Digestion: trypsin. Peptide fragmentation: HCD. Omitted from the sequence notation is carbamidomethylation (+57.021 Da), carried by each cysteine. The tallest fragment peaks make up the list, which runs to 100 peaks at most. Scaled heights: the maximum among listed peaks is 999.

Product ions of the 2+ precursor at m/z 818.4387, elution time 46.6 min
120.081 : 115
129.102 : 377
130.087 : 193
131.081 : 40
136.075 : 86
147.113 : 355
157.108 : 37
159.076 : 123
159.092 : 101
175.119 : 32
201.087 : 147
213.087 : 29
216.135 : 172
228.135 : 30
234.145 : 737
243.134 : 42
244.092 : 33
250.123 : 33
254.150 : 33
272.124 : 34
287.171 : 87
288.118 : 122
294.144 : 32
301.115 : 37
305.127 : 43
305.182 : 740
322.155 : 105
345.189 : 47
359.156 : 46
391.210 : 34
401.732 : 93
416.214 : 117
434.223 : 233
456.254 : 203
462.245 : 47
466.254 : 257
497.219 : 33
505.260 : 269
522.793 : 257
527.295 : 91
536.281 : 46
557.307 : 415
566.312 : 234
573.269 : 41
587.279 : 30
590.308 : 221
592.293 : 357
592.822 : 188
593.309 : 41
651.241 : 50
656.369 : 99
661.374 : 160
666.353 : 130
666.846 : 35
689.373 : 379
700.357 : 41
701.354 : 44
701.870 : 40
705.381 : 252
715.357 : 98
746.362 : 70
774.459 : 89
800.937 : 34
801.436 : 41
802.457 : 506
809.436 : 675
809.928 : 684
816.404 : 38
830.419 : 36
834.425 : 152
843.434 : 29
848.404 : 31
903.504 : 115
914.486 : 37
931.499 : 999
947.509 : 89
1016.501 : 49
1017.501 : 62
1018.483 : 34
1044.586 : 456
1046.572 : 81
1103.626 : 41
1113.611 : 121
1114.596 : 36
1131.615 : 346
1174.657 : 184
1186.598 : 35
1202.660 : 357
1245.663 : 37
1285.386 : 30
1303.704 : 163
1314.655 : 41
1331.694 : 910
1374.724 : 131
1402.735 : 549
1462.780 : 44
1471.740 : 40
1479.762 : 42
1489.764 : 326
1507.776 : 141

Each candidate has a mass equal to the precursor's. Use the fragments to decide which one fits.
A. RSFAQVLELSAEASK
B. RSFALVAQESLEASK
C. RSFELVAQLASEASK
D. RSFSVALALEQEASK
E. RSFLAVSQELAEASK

The answer is A.

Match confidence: confident
Identified fragments:
931.499: b8
1331.694: b12
305.182: y3
234.145: y2
809.928: precursor-17^2
809.436: precursor-18^2
1402.735: b13
802.457: b7
1044.586: b9
557.307: b10-18^2
689.373: b6
129.102: y1-18
1202.660: b11
592.293: y6
147.113: y1
1131.615: b10
1489.764: b14
505.260: y5
466.254: b8^2
522.793: b9^2
705.381: y7
566.312: b10^2
434.223: y4
590.308: b5
130.087: y1-17
592.822: b11-18^2
1174.657: a11
216.135: y2-18
1303.704: a12
661.374: a6
834.425: y8
201.087: int AE
1374.724: y13-18
666.353: b12^2
159.076: int SA
288.118: int SAE
1113.611: b10-18
416.214: y4-18
120.081: imm(F)
903.504: a8
401.732: b7^2
947.509: y9
774.459: a7
287.171: y3-18
1046.572: y10
462.245: b4
359.156: int SAEA
243.134: int LE
1479.762: y14
1103.626: a10
1314.655: b12-17
131.081: int SA-28
701.870: b13^2
1471.740: b14-18
816.404: y8-18
1245.663: y12
1114.596: b10-17
391.210: b3
272.124: int AEA
228.135: int QV